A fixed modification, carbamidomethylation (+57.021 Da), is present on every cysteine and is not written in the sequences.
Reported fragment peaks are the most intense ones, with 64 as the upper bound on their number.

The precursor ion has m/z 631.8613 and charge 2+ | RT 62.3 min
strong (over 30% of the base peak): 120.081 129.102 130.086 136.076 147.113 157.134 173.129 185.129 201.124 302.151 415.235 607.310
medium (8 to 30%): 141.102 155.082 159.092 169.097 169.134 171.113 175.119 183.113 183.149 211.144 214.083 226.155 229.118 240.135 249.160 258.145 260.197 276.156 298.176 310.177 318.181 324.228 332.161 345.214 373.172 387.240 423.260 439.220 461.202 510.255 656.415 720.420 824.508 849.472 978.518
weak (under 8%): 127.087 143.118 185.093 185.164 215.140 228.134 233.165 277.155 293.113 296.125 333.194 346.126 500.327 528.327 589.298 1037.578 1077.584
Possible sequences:
  KPGFLIPAYEK: 99%
Modifications: none | Intensity explained: 46% | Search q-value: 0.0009 | Protein match: Flagellar filament outer layer protein (flaA, Q73M00) | Taxon: Treponema denticola | Specificity: one end was not made by the enzyme | Stretches of unproven order: K1-P2, G3-I6
Ions assigned: {"147.113": "y1+", "276.156": "y2+", "439.220": "y3+", "510.255": "y4+", "607.310": "y5+", "1037.578": "y9+", "226.155": "b2+", "656.415": "b6+", "824.508": "b8+", "129.102": "y1-H2O+", "130.086": "y1-NH3+", "258.145": "y2-H2O+", "589.298": "y5-H2O+", "302.151": "internal PGF", "318.181": "internal GFL", "324.228": "internal LIP", "332.161": "internal PAY", "415.235": "internal PGFL", "461.202": "internal PAYE", "120.081": "Imm-F", "136.076": "Imm-Y"}

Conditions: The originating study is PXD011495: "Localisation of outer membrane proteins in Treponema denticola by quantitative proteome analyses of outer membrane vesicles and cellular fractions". The sample is from Treponema denticola ATCC 35405. The sample: strain: ATCC 35405. enzyme=trypsin. MS instrument: Q Exactive | fragmentation: HCD.